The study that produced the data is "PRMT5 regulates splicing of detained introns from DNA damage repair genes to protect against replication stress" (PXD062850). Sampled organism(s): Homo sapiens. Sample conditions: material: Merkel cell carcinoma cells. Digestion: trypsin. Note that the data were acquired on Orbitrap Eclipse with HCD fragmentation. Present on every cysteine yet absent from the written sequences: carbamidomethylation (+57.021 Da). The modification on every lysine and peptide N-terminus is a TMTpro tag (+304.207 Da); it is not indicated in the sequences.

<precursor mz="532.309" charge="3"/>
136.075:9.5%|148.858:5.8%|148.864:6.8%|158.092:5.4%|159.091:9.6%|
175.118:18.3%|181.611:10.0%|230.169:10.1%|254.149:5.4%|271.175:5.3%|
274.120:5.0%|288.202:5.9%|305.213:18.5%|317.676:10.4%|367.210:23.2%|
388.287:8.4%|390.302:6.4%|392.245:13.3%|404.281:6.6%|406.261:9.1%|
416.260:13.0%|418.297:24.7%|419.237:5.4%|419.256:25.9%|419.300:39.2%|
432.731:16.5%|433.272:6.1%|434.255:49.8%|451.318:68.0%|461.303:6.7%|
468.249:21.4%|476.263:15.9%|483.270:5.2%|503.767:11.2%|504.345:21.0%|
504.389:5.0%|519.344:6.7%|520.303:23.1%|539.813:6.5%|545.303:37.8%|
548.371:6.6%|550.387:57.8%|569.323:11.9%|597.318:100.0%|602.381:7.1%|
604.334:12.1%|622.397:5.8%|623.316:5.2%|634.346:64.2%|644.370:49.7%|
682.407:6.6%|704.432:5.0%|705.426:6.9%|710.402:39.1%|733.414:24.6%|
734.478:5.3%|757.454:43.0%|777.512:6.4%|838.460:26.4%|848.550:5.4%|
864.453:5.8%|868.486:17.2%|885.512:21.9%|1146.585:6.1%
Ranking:
1) EYIQLVEQLR	0.99
Calculated mass: 1593.9051 Da
Bonds covered: 9 of 9
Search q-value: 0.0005
Protein match: Very low-density lipoprotein receptor (VLDLR, P98155)
Residues: 460-469
Organism: Homo sapiens
Observed mass: 1593.905 Da
Order taken from the database: none
Fragment assignments:
- y1, 175.118
- y2, 288.202
- y3, 416.260
- y4, 545.303
- y5, 644.370
- y6, 757.454
- y7, 885.512
- b1, 434.255
- b2, 597.318
- b3, 710.402
- b4, 838.460
- y1-NH3, 158.092
- y2-NH3, 271.175
- y7-NH3, 868.486
- a1, 406.261
- a2, 569.323
- a3, 682.407
- imm(Y), 136.075
- cleaved tag, 305.213